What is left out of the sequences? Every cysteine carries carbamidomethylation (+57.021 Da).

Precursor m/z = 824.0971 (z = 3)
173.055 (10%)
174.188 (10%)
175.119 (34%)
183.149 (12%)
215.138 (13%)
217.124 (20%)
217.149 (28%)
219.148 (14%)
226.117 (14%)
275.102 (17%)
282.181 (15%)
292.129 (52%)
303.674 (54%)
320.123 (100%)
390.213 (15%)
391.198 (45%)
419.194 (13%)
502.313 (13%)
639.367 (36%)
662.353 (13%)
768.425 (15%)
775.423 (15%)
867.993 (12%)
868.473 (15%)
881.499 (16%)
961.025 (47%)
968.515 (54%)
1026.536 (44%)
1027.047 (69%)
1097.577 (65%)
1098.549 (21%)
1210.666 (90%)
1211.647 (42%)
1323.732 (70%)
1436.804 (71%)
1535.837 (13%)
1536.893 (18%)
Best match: N(deam)GFVMGEGAAVLILESLEHAQKR
ID confidence: 95%
Close rivals: none close
Elemental formula: C108H176N30O34S; Precursor mass error: +0.4 ppm; Explained intensity: 65%; Source protein: 3-oxoacyl-[acyl-carrier-protein] synthase 2 (fabF, A0AAX1K2D4); Residues: 227-249
Assigned peaks:
173.055 (10%) [b2]
174.188 (10%) [?]
175.119 (34%) [y1]
183.149 (12%) [?]
215.138 (13%) [?]
217.124 (20%) [?]
217.149 (28%) [?]
219.148 (14%) [?]
226.117 (14%) [?]
275.102 (17%) [?]
282.181 (15%) [?]
292.129 (52%) [a3]
303.674 (54%) [?]
320.123 (100%) [b3]
390.213 (15%) [?]
391.198 (45%) [a4]
419.194 (13%) [b4]
502.313 (13%) [y4]
639.367 (36%) [y5]
662.353 (13%) [?]
768.425 (15%) [y6]
775.423 (15%) [?]
867.993 (12%) [y16 2+]
868.473 (15%) [?]
881.499 (16%) [y7]
961.025 (47%) [y18 2+]
968.515 (54%) [y8]
1026.536 (44%) [y19 2+]
1027.047 (69%) [?]
1097.577 (65%) [y9]
1098.549 (21%) [?]
1210.666 (90%) [y10]
1211.647 (42%) [?]
1323.732 (70%) [y11]
1436.804 (71%) [y12]
1535.837 (13%) [?]
1536.893 (18%) [?]

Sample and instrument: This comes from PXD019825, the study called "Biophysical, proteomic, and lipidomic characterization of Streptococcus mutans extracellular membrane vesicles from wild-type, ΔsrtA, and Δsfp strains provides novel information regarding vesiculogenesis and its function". organism=Streptococcus mutans serotype C. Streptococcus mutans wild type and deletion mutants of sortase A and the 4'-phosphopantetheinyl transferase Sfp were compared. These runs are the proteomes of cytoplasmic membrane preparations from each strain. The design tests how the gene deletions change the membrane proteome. Recorded for this sample: material: cytoplasmic membrane; medium: Terleckyj defined medium; genotype: wild type. Cleavage enzyme: trypsin. The experiment used Q Exactive HF as its mass spectrometer.